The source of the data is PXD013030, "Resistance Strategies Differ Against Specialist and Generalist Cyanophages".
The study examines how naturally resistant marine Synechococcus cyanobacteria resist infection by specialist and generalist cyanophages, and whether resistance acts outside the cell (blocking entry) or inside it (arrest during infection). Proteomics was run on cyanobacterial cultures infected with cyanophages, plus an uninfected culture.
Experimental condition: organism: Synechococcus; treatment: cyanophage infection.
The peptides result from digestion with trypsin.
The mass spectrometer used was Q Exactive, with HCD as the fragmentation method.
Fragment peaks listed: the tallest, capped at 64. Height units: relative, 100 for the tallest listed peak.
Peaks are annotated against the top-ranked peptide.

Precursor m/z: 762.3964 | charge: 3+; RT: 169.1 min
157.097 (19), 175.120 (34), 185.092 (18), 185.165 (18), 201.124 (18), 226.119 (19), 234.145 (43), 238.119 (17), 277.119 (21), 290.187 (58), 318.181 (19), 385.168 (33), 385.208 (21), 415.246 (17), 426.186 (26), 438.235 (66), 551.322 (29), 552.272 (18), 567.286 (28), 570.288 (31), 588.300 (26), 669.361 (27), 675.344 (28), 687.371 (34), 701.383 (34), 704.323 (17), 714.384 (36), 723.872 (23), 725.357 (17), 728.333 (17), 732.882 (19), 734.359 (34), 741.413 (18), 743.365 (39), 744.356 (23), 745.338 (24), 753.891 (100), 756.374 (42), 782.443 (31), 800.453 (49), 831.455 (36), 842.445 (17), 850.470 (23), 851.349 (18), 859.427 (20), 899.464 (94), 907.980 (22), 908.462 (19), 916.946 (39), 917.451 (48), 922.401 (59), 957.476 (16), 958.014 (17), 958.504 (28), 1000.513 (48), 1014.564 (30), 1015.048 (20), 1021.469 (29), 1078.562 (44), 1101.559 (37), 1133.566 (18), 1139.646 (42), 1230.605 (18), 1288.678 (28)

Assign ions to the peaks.
234.15 = y2, 438.24 = y4, 551.32 = y5, 714.38 = y6, 842.45 = y7, 899.46 = y8, 1000.51 = y9, 1101.56 = y10, 1230.61 = y11, 743.37 = y14 2+, 157.10 = b2, 588.30 = b7, 687.37 = b8, 800.45 = b9, 734.36 = y14-H2O 2+, 226.12 = b3-H2O, 570.29 = b7-H2O, 669.36 = b8-H2O, 782.44 = b9-H2O, 318.18 = internal-IGF

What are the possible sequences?
VGSGSTVVLPSAETTGQYIGFSK (confidence 0.99)

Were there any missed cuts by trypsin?
No missed cleavages.